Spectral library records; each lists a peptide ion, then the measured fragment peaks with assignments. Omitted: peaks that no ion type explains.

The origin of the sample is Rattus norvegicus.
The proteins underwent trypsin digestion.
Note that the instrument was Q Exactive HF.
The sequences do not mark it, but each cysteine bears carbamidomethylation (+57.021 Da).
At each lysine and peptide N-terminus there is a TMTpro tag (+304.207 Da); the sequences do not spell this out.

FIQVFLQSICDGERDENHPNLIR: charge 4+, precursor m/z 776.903
(110.07 9.2) (immonium H)
(120.08 63.7) (immonium F)
(175.12 11.5) (y1+)
(233.16 5.0) (internal FL-CO)
(242.15 5.1) (internal IQ)
(261.16 2.5) (internal FL)
(305.21 2.4) (intact tag)
(325.19 2.6) (internal PNL)
(424.29 2.6) (a1+)
(452.28 28.9) (b1+)
(537.37 2.8) (a2+)
(565.37 39.6) (b2+)
(595.36 2.9) (y5-NH3+)
(612.38 28.2) (y5+)
(665.43 4.1) (a3+)
(693.43 97.7) (b3+)
(749.44 5.7) (y6+)
(764.50 5.8) (a4+)
(792.49 79.0) (b4+)
(863.48 7.1) (y7+)
(911.57 3.3) (a5+)
(922.54 2.2) (b5-NH3+)
(939.56 34.1) (b5+)
(953.94 3.2) (y16-H2O++)
(974.51 2.3) (y8-H2O+)
(992.53 8.1) (y8+)
(1017.97 7.8) (y17-H2O++)
(1052.65 9.3) (b6+)
(1263.65 6.3) (y10+)
(1432.70 6.8) (y12-NH3+)
(1449.72 64.1) (y12+)
(1547.72 2.9) (y13-NH3+)
(1564.75 8.0) (y13+)
(1707.75 6.9) (y14-NH3+)
(1724.78 41.6) (y14+)
(1820.84 2.8) (y15-NH3+)
(1837.86 31.7) (y15+)
(1907.87 12.3) (y16-NH3+)
(1924.89 100.0) (y16+)
(2034.93 10.1) (y17-H2O+)
(2035.93 57.0) (y17-NH3+)
(2052.95 80.2) (y17+)
(2148.01 12.7) (y18-H2O+)
(2166.04 69.3) (y18+)
(2295.08 14.4) (y19-H2O+)
(2313.10 55.2) (y19+)
(2356.16 6.3) (b17+)
(2395.15 4.7) (y20-NH3+)
(2412.17 15.7) (y20+)
(2523.21 2.2) (y21-NH3+)
(2540.23 3.7) (y21+)
Confidence: confident, 99%

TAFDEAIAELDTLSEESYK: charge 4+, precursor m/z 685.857
(120.08 63.8) (immonium F)
(136.08 23.4) (immonium Y)
(157.13 11.9) (internal AI-CO)
(173.09 10.4) (internal EA-CO)
(185.13 9.8) (internal AI)
(197.13 6.4) (internal TL-H2O)
(201.09 17.0) (internal EA)
(215.14 8.0) (internal TL)
(217.08 13.7) (internal DT)
(229.12 6.3) (internal LD)
(245.08 22.7) (internal DE)
(263.10 9.6) (internal FD)
(305.21 10.9) (intact tag)
(312.16 10.7) (internal LDT-H2O)
(314.17 7.5) (internal EAI)
(330.17 10.3) (internal LDT)
(406.26 16.1) (b1+)
(451.32 29.0) (y1+)
(477.30 40.3) (b2+)
(596.37 7.5) (a3+)
(614.38 14.1) (y2+)
(624.37 45.1) (b3+)
(701.42 33.0) (y3+)
(739.39 97.7) (b4+)
(812.45 9.0) (y4-H2O+)
(830.46 20.7) (y4+)
(840.44 10.0) (a5+)
(868.44 90.8) (b5+)
(911.48 10.0) (a6+)
(939.47 100.0) (b6+)
(959.50 18.9) (y5+)
(1028.52 6.2) (y6-H2O+)
(1046.53 62.6) (y6+)
(1159.62 20.5) (y7+)
(1260.66 22.7) (y8+)
(1375.69 26.2) (y9+)
(1488.78 18.1) (y10+)
(1617.82 14.1) (y11+)
(1688.85 21.1) (y12+)
Confidence: confident, 99%

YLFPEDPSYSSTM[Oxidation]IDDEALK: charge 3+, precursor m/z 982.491
(120.08 8.4) (immonium F)
(136.08 25.7) (immonium Y)
(167.08 6.2) (internal PS-H2O)
(185.09 5.6) (internal PS)
(249.09 5.1) (internal TM[Oxidation])
(305.21 10.0) (intact tag)
(342.13 16.3) (internal PED)
(435.19 5.8) (internal PSYS)
(440.28 4.9) (a1+)
(451.32 61.7) (y1+)
(468.28 20.8) (b1+)
(526.21 3.3) (internal PEDPS)
(564.40 37.8) (y2+)
(581.36 35.4) (b2+)
(635.44 26.2) (y3+)
(700.44 11.6) (a3+)
(728.43 100.0) (b3+)
(746.47 4.3) (y4-H2O+)
(764.48 14.2) (y4+)
(879.51 16.8) (y5+)
(954.53 22.4) (b5+)
(976.53 3.9) (y6-H2O+)
(994.54 37.0) (y6+)
(1069.55 88.6) (b6+)
(1107.62 18.6) (y7+)
(1166.61 5.4) (b7+)
(1190.66 4.7) (y8-CH4SO+)
(1235.63 20.2) (b8-H2O+)
(1253.64 19.9) (b8+)
(1398.69 8.5) (b9-H2O+)
(1416.70 7.9) (b9+)
(1503.73 8.3) (b10+)
Confidence: confident, 99%

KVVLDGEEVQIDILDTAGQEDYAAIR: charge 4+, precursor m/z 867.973
(175.12 7.1) (y1+)
(201.12 2.9) (internal LD-CO)
(217.08 1.5) (internal DT)
(228.13 2.9) (internal VQ)
(229.12 3.5) (internal LD)
(288.20 2.4) (y2+)
(339.17 2.9) (internal EVQ-H2O)
(342.20 1.5) (internal IDI)
(357.18 5.3) (internal EVQ)
(359.24 3.0) (y3+)
(430.28 3.1) (y4+)
(593.34 9.7) (y5+)
(708.37 5.7) (y6+)
(737.52 1.5) (b1+)
(836.58 2.7) (b2+)
(837.41 7.8) (y7+)
(935.65 6.9) (b3+)
(965.47 4.9) (y8+)
(1005.46 2.2) (y9-NH3+)
(1022.49 30.5) (y9+)
(1048.74 8.8) (b4+)
(1093.53 10.6) (y10+)
(1163.76 19.3) (b5+)
(1194.57 7.9) (y11+)
(1220.78 7.5) (b6+)
(1291.59 3.4) (y12-H2O+)
(1309.60 11.6) (y12+)
(1321.83 1.8) (a7+)
(1349.83 28.8) (b7+)
(1404.67 1.7) (y13-H2O+)
(1422.69 5.1) (y13+)
(1450.88 5.9) (a8+)
(1460.86 3.3) (b8-H2O+)
(1478.87 100.0) (b8+)
(1549.94 4.1) (a9+)
(1559.93 2.8) (b9-H2O+)
(1577.94 60.4) (b9+)
(1650.80 1.4) (y15+)
(1678.00 4.9) (a10+)
(1687.98 3.0) (b10-H2O+)
(1706.00 48.4) (b10+)
(1801.07 1.5) (b11-H2O+)
(1819.08 8.9) (b11+)
(1916.09 5.2) (b12-H2O+)
(1934.11 55.6) (b12+)
(2047.19 4.9) (b13+)
Confidence: confident, 99%

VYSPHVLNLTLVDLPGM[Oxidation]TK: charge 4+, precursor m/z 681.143
(110.07 14.5) (immonium H)
(136.08 11.7) (immonium Y)
(155.08 10.9) (internal PG)
(302.12 9.4) (internal PGM[Oxidation])
(305.21 8.0) (intact tag)
(328.19 3.5) (internal LVD)
(404.28 4.0) (b1+)
(451.32 66.2) (y1+)
(534.36 4.0) (y2-H2O+)
(552.37 27.8) (y2+)
(567.35 5.6) (b2+)
(635.40 6.9) (y3-CH4SO+)
(654.37 11.5) (b3+)
(692.43 15.6) (y4-CH4SO+)
(699.40 7.8) (y3+)
(738.41 5.5) (y4-H2O+)
(756.43 21.3) (y4+)
(789.48 45.3) (y5-CH4SO+)
(835.47 11.0) (y5-H2O+)
(853.48 77.0) (y5+)
(860.49 11.3) (a5+)
(888.49 39.6) (b5+)
(959.56 16.1) (a6+)
(966.56 4.0) (y6+)
(987.56 33.6) (b6+)
(1100.64 27.1) (b7+)
(1186.69 5.7) (a8+)
(1214.68 54.0) (b8+)
(1299.77 9.6) (a9+)
(1327.77 56.2) (b9+)
(1400.82 4.9) (a10+)
(1410.81 100.0) (b10-H2O+)
(1428.82 41.3) (b10+)
(1523.89 33.5) (b11-H2O+)
(1541.90 27.3) (b11+)
(1640.97 11.7) (b12+)
(1737.98 12.0) (b13-H2O+)
(1756.00 54.3) (b13+)
(1869.08 4.2) (b14+)
Confidence: confident, 99%